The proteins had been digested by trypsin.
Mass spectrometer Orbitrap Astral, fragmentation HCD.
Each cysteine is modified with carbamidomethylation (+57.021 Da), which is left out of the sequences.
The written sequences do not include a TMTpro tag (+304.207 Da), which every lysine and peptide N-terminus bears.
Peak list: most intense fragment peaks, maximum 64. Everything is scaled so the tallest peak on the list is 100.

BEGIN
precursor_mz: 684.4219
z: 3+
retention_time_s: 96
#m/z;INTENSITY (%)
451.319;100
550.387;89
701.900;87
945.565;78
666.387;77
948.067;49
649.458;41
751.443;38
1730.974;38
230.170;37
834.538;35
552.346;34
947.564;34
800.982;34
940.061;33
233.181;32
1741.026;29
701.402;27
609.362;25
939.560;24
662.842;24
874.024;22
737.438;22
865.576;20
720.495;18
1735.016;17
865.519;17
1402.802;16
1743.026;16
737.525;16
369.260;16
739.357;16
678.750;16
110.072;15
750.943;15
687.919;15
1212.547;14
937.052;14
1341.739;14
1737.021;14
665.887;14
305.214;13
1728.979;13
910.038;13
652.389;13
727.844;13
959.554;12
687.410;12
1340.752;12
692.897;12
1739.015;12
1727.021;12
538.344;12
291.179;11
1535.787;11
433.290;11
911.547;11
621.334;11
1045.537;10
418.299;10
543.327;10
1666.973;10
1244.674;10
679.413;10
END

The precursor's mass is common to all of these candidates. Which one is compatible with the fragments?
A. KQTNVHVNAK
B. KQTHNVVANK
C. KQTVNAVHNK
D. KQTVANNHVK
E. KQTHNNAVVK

Answer: E

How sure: firm
Fragment ions:
Imm-H 110.072
tag ion 305.214
b1++ 369.260
b2++ 433.290
y1 451.319
y7++ 543.327
y2 550.387
b4++ 552.346
b5++ 609.362
y3 649.458
b6++ 666.387
precursor-NH3+++ 678.750
b7-H2O++ 692.897
b7++ 701.900
y4 720.495
b1 737.525
b8++ 751.443
b9++ 800.982
y5 834.538
b2 865.576
b7 1402.802